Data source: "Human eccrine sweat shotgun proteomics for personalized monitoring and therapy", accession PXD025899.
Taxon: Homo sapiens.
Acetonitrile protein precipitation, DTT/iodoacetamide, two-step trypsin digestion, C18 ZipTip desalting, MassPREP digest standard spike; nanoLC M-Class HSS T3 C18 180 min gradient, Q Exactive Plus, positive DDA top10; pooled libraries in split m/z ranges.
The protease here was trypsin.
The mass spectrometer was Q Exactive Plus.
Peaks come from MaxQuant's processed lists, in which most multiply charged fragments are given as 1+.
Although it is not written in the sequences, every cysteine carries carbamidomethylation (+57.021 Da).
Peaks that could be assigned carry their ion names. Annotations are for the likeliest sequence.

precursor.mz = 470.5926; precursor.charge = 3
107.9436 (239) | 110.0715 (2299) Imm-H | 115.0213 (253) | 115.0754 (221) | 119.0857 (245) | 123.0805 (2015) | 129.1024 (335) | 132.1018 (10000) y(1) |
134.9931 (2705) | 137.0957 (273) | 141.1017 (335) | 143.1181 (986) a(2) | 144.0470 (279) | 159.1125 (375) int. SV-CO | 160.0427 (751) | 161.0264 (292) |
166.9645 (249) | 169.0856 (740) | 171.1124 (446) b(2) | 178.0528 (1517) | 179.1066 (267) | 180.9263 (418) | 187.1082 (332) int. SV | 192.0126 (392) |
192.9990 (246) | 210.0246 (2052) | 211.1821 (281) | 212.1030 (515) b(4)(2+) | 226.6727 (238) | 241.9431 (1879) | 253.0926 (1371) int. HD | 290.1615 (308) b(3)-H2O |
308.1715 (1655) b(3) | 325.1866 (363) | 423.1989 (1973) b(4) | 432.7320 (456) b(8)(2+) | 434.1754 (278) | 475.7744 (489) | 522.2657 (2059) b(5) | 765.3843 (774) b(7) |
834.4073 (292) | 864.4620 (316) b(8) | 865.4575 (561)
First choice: AVHDVKDVLDSVL - 0.99
Formula: C62H104N16O21 | Calculated monoisotopic mass: 1408.7562 Da | Precursor mass error: -0.2 ppm | Source protein: Dermcidin (DCD, P81605) | Residues: 98-110 | Species: Homo sapiens | Termini: one end was not made by the enzyme